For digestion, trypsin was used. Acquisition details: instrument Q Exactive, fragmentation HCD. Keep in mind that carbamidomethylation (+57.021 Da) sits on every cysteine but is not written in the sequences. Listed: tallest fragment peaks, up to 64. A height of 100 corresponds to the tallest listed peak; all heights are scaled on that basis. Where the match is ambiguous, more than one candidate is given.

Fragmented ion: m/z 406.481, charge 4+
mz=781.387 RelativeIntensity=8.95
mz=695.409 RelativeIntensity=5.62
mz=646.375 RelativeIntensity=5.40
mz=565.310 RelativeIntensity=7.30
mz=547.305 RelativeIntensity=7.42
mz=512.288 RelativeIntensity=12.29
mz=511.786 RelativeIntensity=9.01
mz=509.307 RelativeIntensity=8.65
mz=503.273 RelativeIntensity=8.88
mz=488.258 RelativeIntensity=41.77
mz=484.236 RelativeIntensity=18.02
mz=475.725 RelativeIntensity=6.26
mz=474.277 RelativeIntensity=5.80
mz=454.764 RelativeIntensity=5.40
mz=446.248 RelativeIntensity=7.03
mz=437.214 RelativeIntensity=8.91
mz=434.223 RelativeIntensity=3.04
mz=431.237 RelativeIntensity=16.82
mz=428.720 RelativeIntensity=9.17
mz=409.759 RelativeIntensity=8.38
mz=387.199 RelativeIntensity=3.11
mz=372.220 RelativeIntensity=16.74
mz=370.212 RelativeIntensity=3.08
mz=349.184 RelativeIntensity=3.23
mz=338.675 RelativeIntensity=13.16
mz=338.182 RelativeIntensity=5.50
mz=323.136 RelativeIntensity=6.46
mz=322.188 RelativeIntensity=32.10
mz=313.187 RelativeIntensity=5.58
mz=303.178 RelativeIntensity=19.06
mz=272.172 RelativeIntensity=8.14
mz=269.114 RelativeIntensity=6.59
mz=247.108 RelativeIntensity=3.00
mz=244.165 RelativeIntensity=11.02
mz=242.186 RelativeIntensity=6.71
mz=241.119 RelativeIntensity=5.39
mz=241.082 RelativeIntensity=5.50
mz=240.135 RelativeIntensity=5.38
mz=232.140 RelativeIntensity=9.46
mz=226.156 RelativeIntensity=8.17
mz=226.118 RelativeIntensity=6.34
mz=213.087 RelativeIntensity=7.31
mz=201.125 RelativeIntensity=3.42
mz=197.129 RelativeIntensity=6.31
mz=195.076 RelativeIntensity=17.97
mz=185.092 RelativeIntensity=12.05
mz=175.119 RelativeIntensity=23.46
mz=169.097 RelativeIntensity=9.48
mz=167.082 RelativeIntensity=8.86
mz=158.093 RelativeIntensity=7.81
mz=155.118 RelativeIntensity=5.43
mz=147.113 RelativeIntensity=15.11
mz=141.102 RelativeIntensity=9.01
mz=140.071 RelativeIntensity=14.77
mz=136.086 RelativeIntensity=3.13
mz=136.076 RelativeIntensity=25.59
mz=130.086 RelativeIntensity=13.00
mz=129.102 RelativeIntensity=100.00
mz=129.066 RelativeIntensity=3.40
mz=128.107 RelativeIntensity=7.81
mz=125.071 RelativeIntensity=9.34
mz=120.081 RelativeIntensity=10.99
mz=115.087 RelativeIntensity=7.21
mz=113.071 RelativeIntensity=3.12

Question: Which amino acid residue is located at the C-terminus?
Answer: Arginine, R.

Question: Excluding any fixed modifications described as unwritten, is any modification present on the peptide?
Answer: None.

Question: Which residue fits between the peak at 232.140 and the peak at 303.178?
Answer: Delta = 71.038; match: alanine (A) (residue mass 71.037).

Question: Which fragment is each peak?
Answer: y1-17 at 158.093; y1 at 175.119; y2 at 232.140; b2 at 242.186; y3 at 303.178; internal-PKS at 313.187; y5 at 431.237; b8-17(2+) at 446.248; b8(2+) at 454.764; y6 at 488.258; b9-17(2+) at 503.273; b9(2+) at 511.786

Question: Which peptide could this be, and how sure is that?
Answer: KLPKSEPQNLGGAAGR (confidence 0.99)

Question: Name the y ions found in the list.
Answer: y1, y2, y3, y5 and y6.

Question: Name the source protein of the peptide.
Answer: Ras-related protein Rab-5B (RAB5B, P61020, Homo sapiens), residues 180 to 195 (not unique: other genes encoding it, 1).

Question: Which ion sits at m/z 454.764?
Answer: The signal at m/z 454.764 is annotated b8(2+): the first 8 residues (KLPKSEPQ), charge 2+.